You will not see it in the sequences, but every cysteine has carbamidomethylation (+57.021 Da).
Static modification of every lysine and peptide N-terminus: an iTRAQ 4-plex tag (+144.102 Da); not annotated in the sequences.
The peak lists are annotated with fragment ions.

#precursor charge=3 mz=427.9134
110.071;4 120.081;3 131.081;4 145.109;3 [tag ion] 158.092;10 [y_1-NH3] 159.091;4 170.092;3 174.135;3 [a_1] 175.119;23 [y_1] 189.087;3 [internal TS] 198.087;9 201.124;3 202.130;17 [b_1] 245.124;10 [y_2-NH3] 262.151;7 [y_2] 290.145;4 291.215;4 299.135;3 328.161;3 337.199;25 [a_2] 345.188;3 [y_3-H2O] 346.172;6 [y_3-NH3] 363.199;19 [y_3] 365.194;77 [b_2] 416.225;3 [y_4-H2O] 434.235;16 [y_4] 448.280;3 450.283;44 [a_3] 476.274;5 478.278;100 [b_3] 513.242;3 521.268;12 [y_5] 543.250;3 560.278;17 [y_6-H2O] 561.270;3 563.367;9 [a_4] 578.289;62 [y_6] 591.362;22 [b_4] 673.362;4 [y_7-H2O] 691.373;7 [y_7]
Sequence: GYLLIGSATSR
Assignment confidence: 0.99
Molecular formula: C54[13C]3H96N15[15N]O17
Calculated mass: 1280.7210 Da
Cleavages seen: 10 of 10
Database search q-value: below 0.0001

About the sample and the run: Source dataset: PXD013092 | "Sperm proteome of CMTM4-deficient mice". The sample originates from Mus musculus. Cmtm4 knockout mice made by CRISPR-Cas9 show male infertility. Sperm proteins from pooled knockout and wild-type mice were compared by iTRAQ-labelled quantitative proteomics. Sample details: material: sperm; itraq mix: Cmtm4 knockout and wild type. Proteolytic enzyme: trypsin. Acquisition instrument: Q Exactive.